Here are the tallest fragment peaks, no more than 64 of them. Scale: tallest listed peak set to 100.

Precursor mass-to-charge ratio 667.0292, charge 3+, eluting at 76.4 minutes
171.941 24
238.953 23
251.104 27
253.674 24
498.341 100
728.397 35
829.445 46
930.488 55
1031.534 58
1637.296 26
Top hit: SDKPLLTNVTTTDDPIIR, 90%
Share of listed intensity explained: 70%; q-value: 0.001; Residues the ladder does not order: S1-V9, P15-R18
Ion assignments:
| m/z | ion |
|---|---|
| 498.34 | y4 |
| 728.40 | y6 |
| 829.45 | y7 |
| 930.49 | y8 |
| 1031.53 | y9 |

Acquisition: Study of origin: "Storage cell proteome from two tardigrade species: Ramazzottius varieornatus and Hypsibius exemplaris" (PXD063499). The study covers Ramazzottius varieornatus and Hypsibius exemplaris. Recorded for this sample: material: storage cells; treatment: starved 48 h. The digestion used trypsin. The instrument in this experiment was Orbitrap Exploris 480; ions were fragmented by HCD.